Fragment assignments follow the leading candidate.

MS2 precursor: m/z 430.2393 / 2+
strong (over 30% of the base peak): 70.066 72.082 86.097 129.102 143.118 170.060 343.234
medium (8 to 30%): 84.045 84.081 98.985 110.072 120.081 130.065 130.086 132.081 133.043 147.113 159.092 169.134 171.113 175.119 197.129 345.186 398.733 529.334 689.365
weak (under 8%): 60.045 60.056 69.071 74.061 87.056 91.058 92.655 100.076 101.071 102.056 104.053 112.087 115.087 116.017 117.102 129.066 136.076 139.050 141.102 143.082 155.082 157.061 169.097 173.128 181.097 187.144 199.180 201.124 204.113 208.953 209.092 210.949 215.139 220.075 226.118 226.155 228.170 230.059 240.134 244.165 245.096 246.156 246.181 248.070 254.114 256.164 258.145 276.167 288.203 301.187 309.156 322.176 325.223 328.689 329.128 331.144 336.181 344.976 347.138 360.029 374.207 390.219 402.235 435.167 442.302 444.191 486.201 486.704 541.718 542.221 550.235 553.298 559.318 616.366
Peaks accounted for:
y1 +K 147.113
y2 +V 246.181
y3 +P 343.234
y4 +V 442.302
y5 +S 529.334
y6 +C[Carbamidomethyl] 689.365
y6++ 345.186
b2 +AV 171.113
b3 +C[Carbamidomethyl] 331.144
y1-H2O 129.102
y1-NH3 130.086
y2-H2O 228.170
y3-H2O 325.223
y5-H2O++ 256.164
y6-H2O++ 336.181
a2 143.118
int VP-CO 169.134
int VP 197.129
int C[Carbamidomethyl]S-CO 220.075
int C[Carbamidomethyl]S-H2O 230.059
int C[Carbamidomethyl]S 248.070
int VC[Carbamidomethyl]S-H2O 329.128
int VC[Carbamidomethyl]S 347.138
int C[Carbamidomethyl]SVP 444.191
immonium S 60.045
immonium P 70.066
immonium V 72.082
immonium K-NH3 84.081
immonium C(cam) 133.043
Shortlist: {"AVC[Carbamidomethyl]SVPVK": "99%"}
PTMs: carbamidomethylation on C3
Formula: C37H66N10O11S
Precursor mass error: +0.8 ppm
Backbone bonds with an ion: 6 of 7
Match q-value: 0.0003
From protein: Uncharacterized LOC115591284 (LOC115591284, A0A671UTC1)
Location: 902-909
Measured neutral mass: 858.464 Da

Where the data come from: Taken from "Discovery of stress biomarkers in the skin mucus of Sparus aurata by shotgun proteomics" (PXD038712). The biological material was derived from Sparus aurata. Conditions of this sample: material: skin mucus; treatment: hypoxia. Digestion was done with trypsin. The data come from Q Exactive.